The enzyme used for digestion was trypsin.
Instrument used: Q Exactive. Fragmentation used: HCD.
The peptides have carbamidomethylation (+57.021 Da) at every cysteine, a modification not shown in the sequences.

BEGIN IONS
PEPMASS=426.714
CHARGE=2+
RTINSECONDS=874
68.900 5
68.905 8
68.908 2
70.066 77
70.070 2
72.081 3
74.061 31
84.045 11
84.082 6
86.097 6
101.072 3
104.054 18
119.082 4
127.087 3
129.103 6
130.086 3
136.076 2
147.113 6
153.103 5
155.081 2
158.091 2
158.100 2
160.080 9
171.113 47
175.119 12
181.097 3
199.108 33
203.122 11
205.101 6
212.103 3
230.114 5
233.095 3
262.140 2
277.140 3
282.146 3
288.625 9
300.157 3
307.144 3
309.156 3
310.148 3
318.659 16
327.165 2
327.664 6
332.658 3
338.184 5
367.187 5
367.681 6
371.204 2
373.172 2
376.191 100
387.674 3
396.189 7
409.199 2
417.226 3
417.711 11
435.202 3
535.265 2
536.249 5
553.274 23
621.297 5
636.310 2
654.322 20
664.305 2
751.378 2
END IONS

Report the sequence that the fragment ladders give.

Precursor at m/z 426.714 and 2+, hence neutral mass 851.413 Da.

The y-ion series, read from the C-terminus, with a start of 19.018 (water plus a proton):
y1 175.119: +156.101 = R
y2 338.184: +163.065 = Y
y4 553.274: +215.090 = maybe N + T, or Q + S; order not shown
y5 654.322: +101.048 = T
y6 751.378: +97.056 = P
MH+ - last y ion: 101.04 = T

b ions read from the N-terminal end; the starting point is a proton (1.007):
b2 199.108: +198.101 = maybe P + T; order not shown
b3 300.157: +101.049 = T

Result: TPT[215.090 Da]YR, incomplete where a mass is shown.

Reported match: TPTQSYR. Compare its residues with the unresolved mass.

215.090 = QS (calculated 215.091)
Peptide mass: 851.414 Da (calculated).

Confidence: very high
Peak annotations:
imm(P) 70.066
a1 74.061
imm(Q-NH3) 84.045
imm(Q) 101.072
imm(Y) 136.076
y1-NH3 158.091
a2 171.113
y1 175.119
b2-H2O 181.097
b2 199.108
internal TQ-H2O 212.103
internal TQ 230.114
y4(2+) 277.140
b3-H2O 282.146
b3 300.157
internal PTQ-H2O 309.156
y5-H2O(2+) 318.659
internal PTQ 327.165
y5(2+) 327.664
y2 338.184
y6-H2O(2+) 367.187
y6-NH3(2+) 367.681
y6(2+) 376.191
parent-H2O(2+) 417.711
y4-H2O 535.265
y4-NH3 536.249
y4 553.274
y5-H2O 636.310
y5 654.322
y6 751.378